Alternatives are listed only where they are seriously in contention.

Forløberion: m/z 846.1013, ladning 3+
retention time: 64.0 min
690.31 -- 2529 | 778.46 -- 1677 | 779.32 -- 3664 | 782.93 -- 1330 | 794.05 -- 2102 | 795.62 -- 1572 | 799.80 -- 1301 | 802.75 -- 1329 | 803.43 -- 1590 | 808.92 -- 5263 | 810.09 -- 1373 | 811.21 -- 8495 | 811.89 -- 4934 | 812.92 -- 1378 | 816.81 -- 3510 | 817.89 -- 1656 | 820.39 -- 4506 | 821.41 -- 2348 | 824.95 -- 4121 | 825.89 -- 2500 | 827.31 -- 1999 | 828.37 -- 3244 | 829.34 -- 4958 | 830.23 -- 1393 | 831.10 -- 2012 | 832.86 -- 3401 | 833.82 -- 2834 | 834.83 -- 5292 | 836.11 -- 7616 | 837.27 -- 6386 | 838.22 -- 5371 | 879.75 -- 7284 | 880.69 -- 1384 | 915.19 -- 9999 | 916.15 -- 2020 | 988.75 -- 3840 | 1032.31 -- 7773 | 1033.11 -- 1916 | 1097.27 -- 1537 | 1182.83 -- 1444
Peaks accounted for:
b6-H2O	690.31
y14 2+	778.46
b7	779.32
b14-H2O 2+	803.43
y15 2+	836.11
y16 2+	879.75
y17 2+	915.19
y18 2+	988.75
y19 2+	1032.31
y22 2+	1182.83
Peptide: [Carbamyl]-EATESFASDPILYRPVAVALDTK
Confidence in the match: 35%
Competing matches: none

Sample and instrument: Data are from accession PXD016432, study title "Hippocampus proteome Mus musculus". The sample material stems from Mus musculus. Digestion protease: trypsin. Spectra were recorded on Orbitrap Fusion ETD using CID fragmentation. Fragment m/z values are accurate only to about 0.5.